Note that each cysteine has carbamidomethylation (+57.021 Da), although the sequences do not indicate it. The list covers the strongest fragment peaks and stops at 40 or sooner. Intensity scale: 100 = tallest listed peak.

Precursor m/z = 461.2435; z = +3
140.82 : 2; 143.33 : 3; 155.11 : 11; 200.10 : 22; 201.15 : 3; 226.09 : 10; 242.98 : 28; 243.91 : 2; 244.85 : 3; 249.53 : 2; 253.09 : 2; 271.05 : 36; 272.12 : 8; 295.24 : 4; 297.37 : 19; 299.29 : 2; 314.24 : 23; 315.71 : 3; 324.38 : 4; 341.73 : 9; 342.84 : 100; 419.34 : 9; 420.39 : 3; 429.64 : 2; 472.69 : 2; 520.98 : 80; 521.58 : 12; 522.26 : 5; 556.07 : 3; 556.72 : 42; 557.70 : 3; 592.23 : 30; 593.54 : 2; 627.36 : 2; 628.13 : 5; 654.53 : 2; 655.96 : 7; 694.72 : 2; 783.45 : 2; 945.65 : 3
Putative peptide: AGAAAPTAQQKPDR
ID confidence: high, 90%
Formula: C57H96N20O20
Calculated monoisotopic mass: 1380.7110 Da
Mass error: -1.7 ppm
From protein: Secreted protein (SLIV_36430, A0ABN4ELR6)
Residues: 237-250
Precursor neutral mass: 1380.709 Da
Order not shown by the fragments: P6-R14
Fragment annotation: 520.98 = y9++; 556.72 = y10++; 592.23 = y11++; 627.36 = y12++; 655.96 = y13++; 200.10 = b3; 271.05 = b4; 522.26 = b7-H2O; 297.37 = b8-H2O++; 242.98 = a4; 314.24 = a5

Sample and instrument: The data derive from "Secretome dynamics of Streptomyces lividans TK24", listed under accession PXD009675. The sample originates from Streptomyces lividans TK24. The sample: strain: TK24; material: culture supernatant (secretome); medium: minimal medium; time: late-log exponential phase; method: in-solution digestion. Proteolytic enzyme: trypsin. Fragmented using CID. Fragment tolerance: 0.5 m/z.